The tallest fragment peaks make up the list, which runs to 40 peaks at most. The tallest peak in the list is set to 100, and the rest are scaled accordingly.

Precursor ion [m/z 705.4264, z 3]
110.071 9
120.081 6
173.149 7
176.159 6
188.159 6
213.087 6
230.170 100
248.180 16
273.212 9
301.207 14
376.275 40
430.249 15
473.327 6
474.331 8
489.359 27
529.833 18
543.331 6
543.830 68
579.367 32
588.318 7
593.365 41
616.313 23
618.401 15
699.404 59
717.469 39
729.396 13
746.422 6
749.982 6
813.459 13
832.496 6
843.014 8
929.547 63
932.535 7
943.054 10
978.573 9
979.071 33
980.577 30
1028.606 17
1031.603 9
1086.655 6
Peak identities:
- 213.09: int(PD)
- 230.17: whole tag
- 273.21: a(1)
- 301.21: b(1)
- 376.28: y(1)
- 430.25: b(2)
- 489.36: y(2)
- 543.83: b(6)++
- 588.32: a(4)
- 593.37: b(7)++
- 616.31: b(4)
- 618.40: y(3)
- 699.40: b(9)++
- 717.47: y(4)
- 729.40: b(5)
- 749.98: y(9)++
- 813.46: b(11)++
- 832.50: y(5)
- 843.01: y(11)++
- 929.55: y(6)
- 1086.66: b(6)
Shortlist:
  [TMT6plex]-AEGEIK[TMT6plex]VPDVELK[TMT6plex] [99%]
PTMs: a TMT 6/10/11-plex tag on the N-terminus, a TMT 6/10/11-plex tag on K6 and a TMT 6/10/11-plex tag on K13
Formula: C87[13C]12H167N18[15N]3O28
Theoretical neutral mass: 2113.2603 Da
Precursor mass error: -1.4 ppm
Intensity explained: 71%
Measured neutral mass: 2113.257 Da
Residues whose order the peaks leave open: G3-E4

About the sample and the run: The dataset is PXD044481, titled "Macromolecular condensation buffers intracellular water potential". Sample species: Mus musculus. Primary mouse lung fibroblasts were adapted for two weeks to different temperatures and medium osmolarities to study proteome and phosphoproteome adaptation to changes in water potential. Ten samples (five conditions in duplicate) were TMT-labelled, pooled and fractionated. The sample: material: primary lung fibroblasts; tmt channels: control, hypoosmotic, hyperosmotic, low temperature, high temperature (duplicates) mixed in one run. Proteins were proteolysed with trypsin. Fragmentation by HCD; spectra measured on Q Exactive.